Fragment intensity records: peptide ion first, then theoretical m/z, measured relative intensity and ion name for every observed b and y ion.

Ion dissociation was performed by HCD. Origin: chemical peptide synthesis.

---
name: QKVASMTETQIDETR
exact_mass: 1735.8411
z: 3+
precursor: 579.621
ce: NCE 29
mz: [175.119,257.161,276.167,317.164,323.173,356.229,405.209,427.266,431.717,438.218,488.742,520.236,552.771,633.320,645.339,746.387,761.379,862.427,875.429,976.477,991.469,1092.517,1104.535]
intensity: [90,20,270,50,10,40,230,40,60,50,50,890,20,1000,50,80,480,460,100,40,130,60,50]
ion: ["y1","b2","y2","y5 2+","b6 2+","b3","y3","b4","y7 2+","b8 2+","b9 2+","y4","b10 2+","y5","b6","b7","y6","y7","b8","b9","y8","y9","b10"]

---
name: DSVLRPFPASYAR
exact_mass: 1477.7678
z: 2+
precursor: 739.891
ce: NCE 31
mz: [175.119,203.066,246.156,302.135,415.219,454.735,532.785,535.785,571.320,589.327,638.862,664.341,682.378,811.410,815.441,908.462,983.531,1070.563,1233.626,1304.663]
intensity: [190,30,10,90,20,10,20,20,140,30,30,90,1000,20,60,500,40,80,40,70]
ion: ["y1","b2","y2","b3","b4","y8 2+","y9 2+","b10 2+","b5","y10 2+","y11 2+","y6","y12 2+","y7","b7","y8","b9","b10","b11","b12"]

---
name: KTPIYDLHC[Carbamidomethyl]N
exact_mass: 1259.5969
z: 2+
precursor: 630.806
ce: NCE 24
mz: [230.150,293.091,430.150,440.287,516.234,543.234,564.779,566.758,658.261,718.377,821.325,831.461,934.409,968.520,1031.462,1132.509]
intensity: [500,233,133,33,1000,200,233,333,100,100,200,33,33,133,1000,133]
ion: ["b2","y2","y3","b4","y8 2+","y4","b9 2+","y9 2+","y5","b6","y6","b7","y7","b8","y8","y9"]

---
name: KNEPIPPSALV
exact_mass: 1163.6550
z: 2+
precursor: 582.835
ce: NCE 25
mz: [118.086,231.170,340.192,372.188,432.235,467.753,486.292,524.295,582.325,583.345,679.377,793.482,863.462,934.499,1047.583]
intensity: [80,110,20,30,10,100,40,350,840,1000,40,10,40,290,70]
ion: ["y1","y2","b6 2+","b3","b8 2+","b9 2+","y5","b10 2+","b5","y6","b6","y8","b8","b9","b10"]